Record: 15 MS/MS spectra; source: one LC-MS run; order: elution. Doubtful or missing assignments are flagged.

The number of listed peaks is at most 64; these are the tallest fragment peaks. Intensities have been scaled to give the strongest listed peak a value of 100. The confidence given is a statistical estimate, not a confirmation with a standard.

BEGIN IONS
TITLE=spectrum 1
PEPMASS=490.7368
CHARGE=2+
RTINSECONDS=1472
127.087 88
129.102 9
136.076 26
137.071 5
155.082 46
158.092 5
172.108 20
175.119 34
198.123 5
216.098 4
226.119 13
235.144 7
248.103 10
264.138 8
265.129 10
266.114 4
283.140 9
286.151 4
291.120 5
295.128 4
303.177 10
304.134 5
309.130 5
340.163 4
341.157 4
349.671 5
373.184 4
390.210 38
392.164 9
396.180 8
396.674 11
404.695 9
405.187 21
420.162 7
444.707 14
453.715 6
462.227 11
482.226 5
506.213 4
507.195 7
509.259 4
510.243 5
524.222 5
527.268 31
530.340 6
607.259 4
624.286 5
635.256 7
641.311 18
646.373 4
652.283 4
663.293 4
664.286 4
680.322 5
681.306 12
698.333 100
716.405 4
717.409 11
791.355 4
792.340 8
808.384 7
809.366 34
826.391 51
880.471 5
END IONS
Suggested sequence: GPQGNHSQR
Confidence: confident, 99%
Lower-ranked matches: none close
Modifications: none
Error: +0.7 ppm
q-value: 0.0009
Protein: Oligopeptide/dipeptide ABC transporter, periplasmic peptide-binding protein, putative (TDE_0985, Q73P15)
Peak annotations: 698.33: y6, 127.09: a2, 826.39: y7, 155.08: b2, 390.21: y3, 175.12: y1, 809.37: y7-17, 527.27: y4, 405.19: y7-17^2+, 641.31: y5, 226.12: int(PQ), 681.31: y6-17, 462.23: y8^2+, 265.13: b3-18, 303.18: y2, 404.70: y7-18^2+, 283.14: b3, 264.14: y4^2+, 808.38: y7-18, 453.72: y8-17^2+, 137.07: b2-18, 309.13: int(GNH), 482.23: precursor-17^2+, 158.09: y1-17, 624.29: y5-17, 349.67: y6^2+, 198.12: int(PQ-28), 680.32: y6-18, 510.24: y4-17, 266.11: b3-17, 341.16: y6-17^2+, 373.18: y3-17, 340.16: b4, 216.10: int(SQ), 509.26: y4-18, 286.15: y2-17

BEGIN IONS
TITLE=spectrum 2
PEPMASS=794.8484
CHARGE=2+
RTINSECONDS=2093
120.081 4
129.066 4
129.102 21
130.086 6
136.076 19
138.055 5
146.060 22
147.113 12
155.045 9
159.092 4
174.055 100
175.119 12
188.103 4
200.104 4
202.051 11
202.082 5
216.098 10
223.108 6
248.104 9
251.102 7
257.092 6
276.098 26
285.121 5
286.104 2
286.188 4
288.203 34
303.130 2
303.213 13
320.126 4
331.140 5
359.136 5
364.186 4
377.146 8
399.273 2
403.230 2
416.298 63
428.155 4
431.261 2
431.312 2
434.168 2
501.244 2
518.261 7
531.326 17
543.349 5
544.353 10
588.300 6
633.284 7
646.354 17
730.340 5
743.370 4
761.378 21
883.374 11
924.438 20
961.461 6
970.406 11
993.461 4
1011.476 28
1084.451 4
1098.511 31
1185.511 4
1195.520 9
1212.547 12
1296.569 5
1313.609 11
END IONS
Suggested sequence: GW[Dioxidation]TNSSYDDDIRK
Confidence: probable, 90%
Lower-ranked matches: none close
Modifications: dioxidation on W2
Error: +1.3 ppm
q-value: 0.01
Protein: Peptide ABC transporter, peptide-binding protein OppA (oppA, Q73NT1)
Peak annotations: 416.30: y3, 1098.51: y9, 1011.48: y8, 276.10: b2, 129.10: y1-18, 761.38: y6, 924.44: y7, 136.08: immonium Y, 531.33: y4, 646.35: y5, 303.21: y2, 147.11: y1, 1212.55: y10, 1313.61: y11, 216.10: int(TN), 1195.52: y10-17, 248.10: a2, 377.15: b3, 251.10: int(SY), 130.09: y1-17, 223.11: int(SY-28), 1296.57: y11-17, 202.08: int(NS), 285.12: int(TNS-18), 359.14: b3-18, 286.19: y2-17, 743.37: y6-18, 320.13: int(W[Dioxidation]T), 993.46: y8-18, 188.10: int(TN-28), 159.09: immonium W, 399.27: y3-17, 303.13: int(TNS), 434.17: int(W[Dioxidation]TN)

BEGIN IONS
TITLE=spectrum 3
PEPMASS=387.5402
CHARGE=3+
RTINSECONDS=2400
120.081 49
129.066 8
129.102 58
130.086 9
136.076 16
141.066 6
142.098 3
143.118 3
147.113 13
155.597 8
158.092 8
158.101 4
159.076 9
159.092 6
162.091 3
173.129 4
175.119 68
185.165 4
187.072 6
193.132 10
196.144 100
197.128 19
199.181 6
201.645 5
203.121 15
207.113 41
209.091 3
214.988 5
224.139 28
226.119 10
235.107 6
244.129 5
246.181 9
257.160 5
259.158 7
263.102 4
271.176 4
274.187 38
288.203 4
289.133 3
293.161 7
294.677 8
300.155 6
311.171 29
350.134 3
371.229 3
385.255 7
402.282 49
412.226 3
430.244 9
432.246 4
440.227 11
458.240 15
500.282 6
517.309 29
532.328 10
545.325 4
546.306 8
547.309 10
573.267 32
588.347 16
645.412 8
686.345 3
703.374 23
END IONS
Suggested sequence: QIS[Dehydrated]FDADKVR
Confidence: likely, 80%
Lower-ranked matches: none close
Peak annotations: 175.12: y1, 120.08: immonium F, 402.28: y3, 274.19: y2, 573.27: b5, 311.17: b3, 517.31: y4, 224.14: b2-18, 703.37: y6, 588.35: y5, 458.24: b4, 440.23: b4-18, 193.13: y3-17^2+, 430.24: a4, 159.08: int(DA-28), 294.68: y5^2+, 158.09: y1-17, 259.16: y4^2+, 293.16: b3-18, 385.26: y3-17, 500.28: y4-17, 235.11: int(FD-28), 187.07: int(DA), 201.65: y3^2+, 257.16: y2-17, 244.13: int(DK), 263.10: int(FD), 686.35: y6-17

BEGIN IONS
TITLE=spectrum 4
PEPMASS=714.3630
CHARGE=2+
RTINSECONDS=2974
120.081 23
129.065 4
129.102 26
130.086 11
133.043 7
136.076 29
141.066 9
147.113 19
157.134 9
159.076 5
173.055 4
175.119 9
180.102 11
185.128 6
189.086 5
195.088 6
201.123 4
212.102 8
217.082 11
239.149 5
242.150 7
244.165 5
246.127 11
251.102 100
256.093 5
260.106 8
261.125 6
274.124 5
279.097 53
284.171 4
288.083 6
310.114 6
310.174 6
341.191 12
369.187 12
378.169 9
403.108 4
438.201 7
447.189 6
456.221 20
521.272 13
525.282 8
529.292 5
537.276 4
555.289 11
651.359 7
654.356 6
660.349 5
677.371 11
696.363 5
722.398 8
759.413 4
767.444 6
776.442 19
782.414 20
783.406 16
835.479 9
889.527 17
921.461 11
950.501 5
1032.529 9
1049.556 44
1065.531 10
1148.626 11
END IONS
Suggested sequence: DYVC[Carbamidomethyl]IVRPNYK picked at isotope +1
Confidence: confident, 99%
Lower-ranked matches: none close
Modifications: carbamidomethylation on C4
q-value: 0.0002
Protein: Conserved domain protein (TDE_0752, Q73PP5)
Peak annotations: 251.10: a2, 279.10: b2, 1049.56: y8, 136.08: immonium Y, 129.10: y1-18, 776.44: y6, 147.11: y1, 889.53: y7, 521.27: y4, 130.09: y1-17, 1148.63: y9, 246.13: int(C[Carbamidomethyl]I-28), 677.37: y5, 378.17: b3, 1032.53: y8-17, 260.11: int(VC[Carbamidomethyl]), 525.28: y8^2+, 212.10: int(PN), 133.04: immonium C(cam), 310.17: y2, 274.12: int(C[Carbamidomethyl]I), 660.35: y5-17, 529.29: int(C[Carbamidomethyl]IVR), 759.41: y6-17

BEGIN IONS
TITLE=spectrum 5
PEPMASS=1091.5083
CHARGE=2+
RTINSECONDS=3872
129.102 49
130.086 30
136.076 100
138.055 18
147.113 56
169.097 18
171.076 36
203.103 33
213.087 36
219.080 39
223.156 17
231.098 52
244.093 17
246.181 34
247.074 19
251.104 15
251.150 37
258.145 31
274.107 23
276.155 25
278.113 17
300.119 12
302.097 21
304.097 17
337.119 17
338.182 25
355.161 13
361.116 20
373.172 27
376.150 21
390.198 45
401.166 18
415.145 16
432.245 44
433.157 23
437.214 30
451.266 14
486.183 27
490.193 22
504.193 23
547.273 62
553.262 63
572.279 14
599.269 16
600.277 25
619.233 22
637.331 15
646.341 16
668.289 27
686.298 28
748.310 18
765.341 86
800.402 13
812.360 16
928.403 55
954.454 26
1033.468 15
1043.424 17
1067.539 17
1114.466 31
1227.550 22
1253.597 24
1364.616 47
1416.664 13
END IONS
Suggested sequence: TESDALSIHLADYPDYNEK picked at isotope +1
Confidence: confident, 99%
Lower-ranked matches: none close
Modifications: none
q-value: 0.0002
Protein: Isoleucine--tRNA ligase (ileS, Q73JB2)
Peak annotations: 136.08: immonium Y, 765.34: y6, 553.26: y4, 147.11: y1, 928.40: y7, 231.10: b2, 129.10: y1-18, 1364.62: y11, 390.20: y3, 251.15: int(IH), 213.09: b2-18, 203.10: a2, 1114.47: y9, 258.15: y2-18, 130.09: y1-17, 437.21: int(HLAD), 686.30: b7-18, 373.17: y3-17, 486.18: b5-18, 668.29: y5, 954.45: b9, 276.16: y2, 338.18: int(SIH), 600.28: b6-18 M+1, 1253.60: b12, 433.16: b4, 504.19: b5, 1227.55: y10, 490.19: int(PDYN), 619.23: int(PDYNE), 376.15: int(DYP), 748.31: y6-17, 1067.54: b10, 278.11: int(YN), 223.16: int(IH-28), 244.09: int(NE), 1043.42: y8, 599.27: b6-18, 415.15: b4-18, 451.27: int(LSIH), 1416.66: b13, 300.12: b3-18

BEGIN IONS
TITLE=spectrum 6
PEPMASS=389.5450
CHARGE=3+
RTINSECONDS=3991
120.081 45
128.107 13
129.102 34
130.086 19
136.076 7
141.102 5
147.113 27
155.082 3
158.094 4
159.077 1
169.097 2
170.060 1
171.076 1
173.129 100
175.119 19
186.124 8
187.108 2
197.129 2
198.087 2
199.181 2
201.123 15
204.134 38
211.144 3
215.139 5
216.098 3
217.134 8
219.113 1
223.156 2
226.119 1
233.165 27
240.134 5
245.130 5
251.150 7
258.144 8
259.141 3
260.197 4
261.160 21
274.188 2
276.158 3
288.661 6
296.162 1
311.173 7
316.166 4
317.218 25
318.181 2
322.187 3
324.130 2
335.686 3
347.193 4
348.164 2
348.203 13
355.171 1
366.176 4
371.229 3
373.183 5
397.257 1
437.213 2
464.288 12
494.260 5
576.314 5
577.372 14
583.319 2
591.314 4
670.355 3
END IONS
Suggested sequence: [Delta:H(2)C(2)]-LAHLDPFAEK
Confidence: probable, 85%
Lower-ranked matches: none close
Modifications: an acetaldehyde adduct on the N-terminus
Error: +0.0 ppm
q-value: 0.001
Protein: EF-hand domain-containing protein (TDE_2178, Q73KN9)
Peak annotations: 120.08: immonium F, 129.10: y1-18, 147.11: y1, 130.09: y1-17, 348.20: b3, 258.14: y2-18, 288.66: b5^2+, 494.26: y4, 576.31: b5, 316.17: int(PFA), 366.18: int(HLD), 347.19: y3, 591.31: y5, 276.16: y2, 211.14: b2, 322.19: int(AHL), 437.21: int(AHLD), 296.16: y5^2+

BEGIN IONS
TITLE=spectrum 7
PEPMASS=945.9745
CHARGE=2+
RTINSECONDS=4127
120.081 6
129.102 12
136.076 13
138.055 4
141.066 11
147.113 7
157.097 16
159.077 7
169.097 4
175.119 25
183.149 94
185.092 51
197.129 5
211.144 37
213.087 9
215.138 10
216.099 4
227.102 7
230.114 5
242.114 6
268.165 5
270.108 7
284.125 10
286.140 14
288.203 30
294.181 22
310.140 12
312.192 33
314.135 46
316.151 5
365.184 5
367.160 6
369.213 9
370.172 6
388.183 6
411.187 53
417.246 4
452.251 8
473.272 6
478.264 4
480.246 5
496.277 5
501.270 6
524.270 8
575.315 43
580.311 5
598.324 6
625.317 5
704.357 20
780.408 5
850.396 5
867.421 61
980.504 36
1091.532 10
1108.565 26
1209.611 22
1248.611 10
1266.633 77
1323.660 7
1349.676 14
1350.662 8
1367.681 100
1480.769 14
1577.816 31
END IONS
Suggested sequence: [Delta:H(2)C(2)]-TGEPITGTQIYEGTELR
Confidence: probable, 85%
Lower-ranked matches: none close
Modifications: an acetaldehyde adduct on the N-terminus
Error: -1.4 ppm
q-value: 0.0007
Protein: Lipoprotein (TDE_0139, Q73RF0)
Peak annotations: 1367.68: y12, 183.15: int(PI-28), 1266.63: y11, 867.42: y7, 411.19: b4, 185.09: b2, 314.14: b3, 575.32: y5, 211.14: int(PI), 980.50: y8, 312.19: int(PIT), 1577.82: y14, 288.20: y2, 1108.57: y9, 175.12: y1, 294.18: int(PIT-18), 1209.61: y10, 704.36: y6, 157.10: a2, 286.14: a3, 1480.77: y13, 1349.68: y12-18, 136.08: immonium Y, 141.07: int(TG-18), 1248.61: y11-18, 284.13: int(GEP), 1091.53: y9-17, 215.14: int(IT), 369.21: int(PITG), 524.27: b5, 1350.66: y12-17, 227.10: int(EP), 159.08: int(TG), 388.18: int(TGTQ), 501.27: y4-17, 625.32: b6, 230.11: int(TQ), 780.41: y14-18^2+, 197.13: int(IT-18), 850.40: y7-17, 496.28: a5, 417.25: y3

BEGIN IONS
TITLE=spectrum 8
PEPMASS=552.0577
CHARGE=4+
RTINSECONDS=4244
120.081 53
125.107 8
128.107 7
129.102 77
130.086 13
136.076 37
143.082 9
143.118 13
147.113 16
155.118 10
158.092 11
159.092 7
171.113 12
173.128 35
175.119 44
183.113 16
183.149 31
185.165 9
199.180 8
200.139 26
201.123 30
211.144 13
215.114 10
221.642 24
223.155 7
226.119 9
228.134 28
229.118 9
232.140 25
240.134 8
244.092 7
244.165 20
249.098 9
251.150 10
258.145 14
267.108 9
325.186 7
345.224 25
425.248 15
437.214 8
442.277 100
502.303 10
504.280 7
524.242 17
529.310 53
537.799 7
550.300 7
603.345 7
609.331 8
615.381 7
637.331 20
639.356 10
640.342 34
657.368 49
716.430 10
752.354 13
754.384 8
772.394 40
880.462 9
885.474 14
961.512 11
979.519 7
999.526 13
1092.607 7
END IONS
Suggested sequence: LSGLEHIDKVINIDQSPIGR picked at isotope +1
Confidence: confident, 99%
Lower-ranked matches: none close
Modifications: none
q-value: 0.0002
Protein: UvrABC system protein A (uvrA, Q73NZ0)
Peak annotations: 442.28: y4, 529.31: y5, 657.37: y6, 175.12: y1, 772.39: y7, 173.13: a2, 640.34: y6-17, 183.15: int(PI-28), 201.12: b2, 228.13: int(IN), 200.14: int(IN-28), 232.14: y2, 345.22: y3, 221.64: y4^2+, 637.33: b6, 183.11: b2-18, 425.25: y4-17, 885.47: y8, 258.15: b3, 999.53: y9, 143.12: int(GL-28), 211.14: int(PI), 171.11: int(GL), 158.09: y1-17, 215.11: y2-17, 639.36: y6-18, 251.15: int(HI), 249.10: int(EH-18), 267.11: int(EH), 229.12: int(ID), 240.13: b3-18, 437.21: int(GLEH), 754.38: y7-18, 609.33: a6, 603.35: b11^2+, 1092.61: b10, 223.16: int(HI-28), 244.09: int(DQ), 537.80: b10-18^2+

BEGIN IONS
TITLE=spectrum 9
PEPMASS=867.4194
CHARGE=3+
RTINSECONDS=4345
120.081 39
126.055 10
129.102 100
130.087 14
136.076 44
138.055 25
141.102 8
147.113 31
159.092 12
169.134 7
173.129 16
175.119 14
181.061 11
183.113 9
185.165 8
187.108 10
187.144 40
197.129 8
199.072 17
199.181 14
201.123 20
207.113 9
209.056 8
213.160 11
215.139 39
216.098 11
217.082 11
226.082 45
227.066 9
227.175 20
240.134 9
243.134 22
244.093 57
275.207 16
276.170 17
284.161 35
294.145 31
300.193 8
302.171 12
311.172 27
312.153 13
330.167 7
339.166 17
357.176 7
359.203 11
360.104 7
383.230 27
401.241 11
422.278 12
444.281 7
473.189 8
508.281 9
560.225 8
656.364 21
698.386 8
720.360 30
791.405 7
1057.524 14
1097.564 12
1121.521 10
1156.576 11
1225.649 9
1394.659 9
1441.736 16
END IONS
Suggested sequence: ENIESLEDDISEKNADVFEFKK picked at isotope +1
Confidence: probable, 90%
Lower-ranked matches: none close
Modifications: none
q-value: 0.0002
Protein: Chromosome partition protein Smc (smc, Q73ML2)
Peak annotations: 129.10: y1-18, 244.09: b2, 226.08: b2-18, 120.08: immonium F, 147.11: y1, 339.17: b3-18, 275.21: y2, 1441.74: y12, 1057.52: y18^2+, 130.09: y1-17, 312.15: int(IES-18), 422.28: y3, 1097.56: y9, 216.10: a2, 227.07: b2-17, 1225.65: y10, 698.39: y5, 473.19: int(LEDD), 357.18: b3, 330.17: int(IES), 360.10: int(EDD)

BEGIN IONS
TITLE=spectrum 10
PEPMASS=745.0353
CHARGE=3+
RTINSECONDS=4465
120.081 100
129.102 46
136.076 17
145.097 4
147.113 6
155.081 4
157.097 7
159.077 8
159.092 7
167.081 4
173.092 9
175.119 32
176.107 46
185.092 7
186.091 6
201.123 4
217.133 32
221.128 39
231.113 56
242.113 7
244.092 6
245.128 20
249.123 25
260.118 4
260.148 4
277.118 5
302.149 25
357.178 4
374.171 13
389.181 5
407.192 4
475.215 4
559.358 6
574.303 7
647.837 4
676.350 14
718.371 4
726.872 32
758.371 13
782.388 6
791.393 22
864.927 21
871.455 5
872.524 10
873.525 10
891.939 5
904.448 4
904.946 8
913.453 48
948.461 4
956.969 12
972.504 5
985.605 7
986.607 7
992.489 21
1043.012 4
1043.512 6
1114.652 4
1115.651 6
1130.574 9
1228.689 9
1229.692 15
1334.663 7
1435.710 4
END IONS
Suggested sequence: FTASPFETGFGTTIGNC[Carbamidomethyl]LRR picked at isotope +1
Confidence: confident, 99%
Lower-ranked matches: none close
Modifications: carbamidomethylation on C17
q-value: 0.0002
Protein: DNA-directed RNA polymerase subunit alpha (rpoA, Q73PK8)
Peak annotations: 120.08: immonium F, 231.11: b2-18, 913.45: y16^2+, 221.13: a2, 726.87: y13^2+, 175.12: y1, 217.13: int(PF-28), 249.12: b2, 302.15: b3-18, 791.39: y14^2+, 864.93: y15^2+, 992.49: y18^2+, 245.13: int(PF), 676.35: y12^2+, 374.17: int(PFE), 758.37: y6-17, 956.97: y17^2+, 1130.57: y10-17, 173.09: int(TA), 904.95: y16-17^2+, 159.08: int(AS), 157.10: int(SP-28), 574.30: y10^2+, 1334.66: y12-17, 185.09: int(SP), 1043.51: y19^2+ M+1, 782.39: y14-18^2+, 277.12: int(FE), 972.50: y8-17, 389.18: b4-18, 871.46: y7-17, 904.45: y16-18^2+, 1435.71: y13-17, 475.22: int(PFET), 948.46: y17-17^2+, 145.10: int(TA-28), 647.84: y11^2+, 1043.01: y19^2+, 155.08: int(TA-18), 718.37: y5, 407.19: b4, 167.08: int(SP-18), 357.18: int(TASP)

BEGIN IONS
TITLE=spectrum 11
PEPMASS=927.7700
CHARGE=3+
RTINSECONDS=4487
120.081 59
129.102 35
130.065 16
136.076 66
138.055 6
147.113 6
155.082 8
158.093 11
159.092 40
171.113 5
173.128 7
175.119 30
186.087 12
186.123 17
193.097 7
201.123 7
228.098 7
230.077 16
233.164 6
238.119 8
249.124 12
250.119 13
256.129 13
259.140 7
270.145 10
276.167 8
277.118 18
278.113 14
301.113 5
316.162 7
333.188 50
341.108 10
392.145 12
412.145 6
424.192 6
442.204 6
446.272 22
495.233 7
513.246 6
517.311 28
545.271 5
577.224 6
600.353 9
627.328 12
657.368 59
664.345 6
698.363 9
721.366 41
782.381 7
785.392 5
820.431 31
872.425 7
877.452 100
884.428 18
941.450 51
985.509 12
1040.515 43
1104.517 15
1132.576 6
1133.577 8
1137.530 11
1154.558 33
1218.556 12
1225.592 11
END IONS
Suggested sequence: GKGPTWASSLFEDNANYGYGM[Oxidation]ALGTR picked at isotope +2
Confidence: confident, 98%
Lower-ranked matches: none close
Modifications: oxidation on M21
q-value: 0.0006
Protein: Pyruvate-ferredoxin oxidoreductase (TDE_2198, Q73KL9)
Peak annotations: 877.45: y9-64, 136.08: immonium Y, 120.08: immonium F, 657.37: y7-64, 941.45: y9, 333.19: y3, 1040.52: y10-64, 721.37: y7, 159.09: immonium W, 1154.56: y11-64, 820.43: y8-64, 175.12: y1, 517.31: y5, 446.27: y4, 277.12: int(FE), 884.43: y8, 186.12: b2, 230.08: int(DN), 1104.52: y10, 278.11: int(NY), 250.12: int(NY-28), 256.13: int(GPT), 1218.56: y11, 985.51: b10, 186.09: int(NA), 627.33: b6, 392.15: int(FED), 249.12: int(FE-28), 158.09: y1-17, 1225.59: y12-64, 698.36: b7, 238.12: int(GPT-18), 276.17: y2, 155.08: int(GP), 1133.58: b11 M+1, 872.43: b9, 259.14: y2-17, 201.12: int(SL), 173.13: int(SL-28), 316.16: y3-17, 1132.58: b11, 664.35: y6, 785.39: b8, 171.11: int(LG), 301.11: int(DNA)

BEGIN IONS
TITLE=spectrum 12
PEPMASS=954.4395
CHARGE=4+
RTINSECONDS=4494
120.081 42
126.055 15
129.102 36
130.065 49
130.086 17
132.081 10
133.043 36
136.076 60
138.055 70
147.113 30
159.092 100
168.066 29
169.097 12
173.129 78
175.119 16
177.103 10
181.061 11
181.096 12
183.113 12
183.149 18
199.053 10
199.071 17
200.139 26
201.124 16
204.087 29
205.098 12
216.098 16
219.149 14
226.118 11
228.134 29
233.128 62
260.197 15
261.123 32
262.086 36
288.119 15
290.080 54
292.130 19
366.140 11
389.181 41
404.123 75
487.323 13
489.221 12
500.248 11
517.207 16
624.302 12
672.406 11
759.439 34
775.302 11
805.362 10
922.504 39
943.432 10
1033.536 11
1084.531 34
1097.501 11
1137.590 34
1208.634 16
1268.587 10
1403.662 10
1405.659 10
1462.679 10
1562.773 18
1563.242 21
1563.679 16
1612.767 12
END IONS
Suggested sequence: C[Carbamidomethyl]ENLGFAPIYDGHREEPQSMSWASQYSNANLIK picked at isotope +2
Confidence: likely, 65%
Lower-ranked matches: C[Carbamidomethyl]ENLGFAPIYDGHREEPQ[Deamidated]SMSWASQYSNANLIK picked at isotope +1 - unlikely, 20%
Protein: Ribonucleoside-diphosphate reductase subunit beta (nrdB, Q73QV8)
Peak annotations for the leading candidate: 159.09: immonium W, 404.12: b3, 136.08: immonium Y, 290.08: b2, 120.08: immonium F, 922.50: y8, 129.10: y1-18, 133.04: a1, 262.09: a2, 759.44: y7, 1137.59: y10, 147.11: y1, 228.13: int(NL), 200.14: int(NL-28), 292.13: int(QY), 130.09: y1-17, 517.21: b4, 216.10: int(QS), 1208.63: y11, 260.20: y2, 487.32: y4, 169.10: int(AP), 1612.77: y14, 205.10: int(GF), 1033.54: y9-17, 775.30: b7-17, 672.41: y6, 226.12: int(PQ), 1462.68: y25^2+, 177.10: int(GF-28)

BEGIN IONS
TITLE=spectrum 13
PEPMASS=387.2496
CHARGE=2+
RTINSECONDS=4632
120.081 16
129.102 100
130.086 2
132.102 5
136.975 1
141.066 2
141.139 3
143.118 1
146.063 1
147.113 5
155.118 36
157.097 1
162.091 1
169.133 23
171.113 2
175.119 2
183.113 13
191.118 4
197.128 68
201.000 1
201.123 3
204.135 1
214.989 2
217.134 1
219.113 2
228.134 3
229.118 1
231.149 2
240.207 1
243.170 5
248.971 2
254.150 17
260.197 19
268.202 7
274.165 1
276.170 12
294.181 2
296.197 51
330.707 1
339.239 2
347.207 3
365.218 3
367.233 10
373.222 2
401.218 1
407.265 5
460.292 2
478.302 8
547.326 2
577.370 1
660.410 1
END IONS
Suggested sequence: unassigned

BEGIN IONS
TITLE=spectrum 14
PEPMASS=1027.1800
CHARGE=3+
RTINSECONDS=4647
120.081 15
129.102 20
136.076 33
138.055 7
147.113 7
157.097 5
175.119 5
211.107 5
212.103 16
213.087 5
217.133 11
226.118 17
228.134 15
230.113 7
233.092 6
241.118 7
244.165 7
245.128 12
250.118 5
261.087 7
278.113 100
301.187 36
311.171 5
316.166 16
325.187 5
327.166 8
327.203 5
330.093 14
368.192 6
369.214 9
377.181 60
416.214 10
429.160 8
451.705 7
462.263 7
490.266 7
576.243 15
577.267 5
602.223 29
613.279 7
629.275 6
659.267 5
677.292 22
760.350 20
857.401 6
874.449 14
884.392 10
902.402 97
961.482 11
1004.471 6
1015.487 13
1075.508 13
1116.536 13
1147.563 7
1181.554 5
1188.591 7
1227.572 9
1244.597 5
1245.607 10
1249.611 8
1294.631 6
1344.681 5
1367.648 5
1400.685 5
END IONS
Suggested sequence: VQYEN[Deamidated]SLIQPIREVIDINTGEYASGNR
Confidence: unlikely, 35%
Lower-ranked matches: VQYENSLIQPIREVIDINTGEYASGNR picked at isotope +1 - unlikely, 15%; VQYENSLIQ[Deamidated]PIREVIDINTGEYASGNR - unlikely, 5%
Peak annotations for the leading candidate: 136.08: immonium Y, 228.13: b2, 1181.55: y11, 175.12: y1, 211.11: b2-17

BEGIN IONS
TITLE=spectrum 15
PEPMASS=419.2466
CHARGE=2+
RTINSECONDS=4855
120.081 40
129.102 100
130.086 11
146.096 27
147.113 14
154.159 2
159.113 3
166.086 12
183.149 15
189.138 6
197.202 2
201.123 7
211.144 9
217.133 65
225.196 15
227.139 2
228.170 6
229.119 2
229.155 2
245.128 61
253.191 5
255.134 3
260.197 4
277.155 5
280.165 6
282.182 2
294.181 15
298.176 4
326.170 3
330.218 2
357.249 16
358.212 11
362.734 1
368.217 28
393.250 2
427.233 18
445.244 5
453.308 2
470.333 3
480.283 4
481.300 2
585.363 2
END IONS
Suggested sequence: [Delta:H(2)C(2)]-FALSVKF
Confidence: probable, 90%
Lower-ranked matches: none close
Modifications: an acetaldehyde adduct on the N-terminus
Error: -1.2 ppm
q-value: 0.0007
Protein: Outer membrane protein beta-barrel domain-containing protein (TDE_2508, Q73JV3)
Peak annotations: 217.13: a2, 245.13: b2, 120.08: immonium F, 146.10: a1, 427.23: b4-18, 294.18: y2, 166.09: y1, 358.21: b3, 201.12: int(LS), 228.17: int(VK), 277.16: y2-17, 445.24: b4, 480.28: y4, 330.22: a3, 393.25: y3

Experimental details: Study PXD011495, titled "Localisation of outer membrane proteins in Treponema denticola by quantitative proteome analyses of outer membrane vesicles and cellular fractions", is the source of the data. This sample is of Treponema denticola ATCC 35405 origin. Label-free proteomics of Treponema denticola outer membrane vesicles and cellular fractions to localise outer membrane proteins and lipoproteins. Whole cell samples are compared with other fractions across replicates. Conditions of this sample: strain: ATCC 35405. Protein digestion was performed with trypsin. The experiment used Q Exactive as its mass spectrometer.